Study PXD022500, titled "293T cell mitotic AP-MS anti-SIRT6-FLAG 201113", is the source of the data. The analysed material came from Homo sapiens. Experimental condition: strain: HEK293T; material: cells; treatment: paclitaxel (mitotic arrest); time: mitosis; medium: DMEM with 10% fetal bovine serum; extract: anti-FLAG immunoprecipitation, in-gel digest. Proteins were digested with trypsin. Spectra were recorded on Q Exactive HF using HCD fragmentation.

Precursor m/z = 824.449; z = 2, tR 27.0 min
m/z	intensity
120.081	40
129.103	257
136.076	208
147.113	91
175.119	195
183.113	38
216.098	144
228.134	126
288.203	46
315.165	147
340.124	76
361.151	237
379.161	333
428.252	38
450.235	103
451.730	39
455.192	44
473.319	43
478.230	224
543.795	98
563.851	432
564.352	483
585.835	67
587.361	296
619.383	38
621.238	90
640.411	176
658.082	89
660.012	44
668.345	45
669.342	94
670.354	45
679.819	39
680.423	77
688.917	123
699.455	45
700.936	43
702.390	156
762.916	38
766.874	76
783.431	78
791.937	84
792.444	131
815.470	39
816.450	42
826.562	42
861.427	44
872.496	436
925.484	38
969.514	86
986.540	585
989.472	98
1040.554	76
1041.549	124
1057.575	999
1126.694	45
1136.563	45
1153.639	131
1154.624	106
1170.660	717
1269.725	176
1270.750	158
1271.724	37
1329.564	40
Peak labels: y9 at 1057.58 | y10 at 1170.66 | y8 at 986.54 | y7 at 872.50 | b3 at 379.16 | y4 at 587.36 | b3-18 at 361.15 | b4 at 478.23 | Imm-Y at 136.08 | y1 at 175.12 | y11 at 1269.73 | y5 at 702.39 | int SQV at 315.17 | int SQ at 216.10 | y10-17 at 1153.64 | int QV at 228.13 | a4 at 450.24 | y8-17 at 969.51 | y9-17 at 1040.55 | y10^2 at 585.84 | y2 at 288.20 | y3 at 473.32 | y6 at 815.47 | int SQVL at 428.25
Suggested sequence: YSQVLANGLDNK[+57.0215]LR [0.90]
Formula: C71H118N22O23 | Explained intensity: 60% | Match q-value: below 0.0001 | Protein match: Small ribosomal subunit protein uS13 (RPS18, P62269) | Neutral mass: 1646.883 Da